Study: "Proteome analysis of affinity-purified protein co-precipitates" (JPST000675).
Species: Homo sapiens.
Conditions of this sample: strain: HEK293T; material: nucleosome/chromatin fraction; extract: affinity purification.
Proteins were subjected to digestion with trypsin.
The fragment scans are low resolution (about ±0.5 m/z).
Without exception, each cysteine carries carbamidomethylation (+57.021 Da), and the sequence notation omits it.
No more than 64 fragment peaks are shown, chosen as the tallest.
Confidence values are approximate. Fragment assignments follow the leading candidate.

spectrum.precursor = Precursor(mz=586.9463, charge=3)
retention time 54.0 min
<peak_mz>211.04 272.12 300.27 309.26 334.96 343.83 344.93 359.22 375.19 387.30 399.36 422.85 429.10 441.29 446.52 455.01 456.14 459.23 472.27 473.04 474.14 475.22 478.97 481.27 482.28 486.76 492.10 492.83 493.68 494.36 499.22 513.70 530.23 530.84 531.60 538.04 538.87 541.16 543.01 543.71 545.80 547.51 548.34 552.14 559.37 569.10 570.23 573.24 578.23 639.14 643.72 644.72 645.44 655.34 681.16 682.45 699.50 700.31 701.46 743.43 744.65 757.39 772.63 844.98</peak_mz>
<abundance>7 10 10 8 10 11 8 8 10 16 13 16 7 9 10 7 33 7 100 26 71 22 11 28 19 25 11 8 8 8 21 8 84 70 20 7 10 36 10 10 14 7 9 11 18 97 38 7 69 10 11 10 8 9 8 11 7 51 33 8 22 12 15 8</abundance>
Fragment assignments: 272.12 is b2 | 359.22 is b3 | 422.85 is y7^2+ | 456.14 is b4-H2O | 474.14 is b4 | 475.22 is b4 iso1 | 486.76 is y8^2+ | 493.68 is b9^2+ | 530.23 is y9^2+ | 643.72 is y11^2+ | 645.44 is y5 | 700.31 is b6 | 744.65 is y13^2+ | 757.39 is b13^2+
Hits:
1. (-17.03)-QCSDLLSQAQYHVAR	99%
Bond coverage: 9 of 14
From protein: RNA polymerase-associated protein CTR9 homolog (CTR9, Q6PD62)
Organism: Homo sapiens
Measured neutral mass: 1757.817 Da
Order not shown by the fragments: Q1-C2, Y11-V13, A14-R15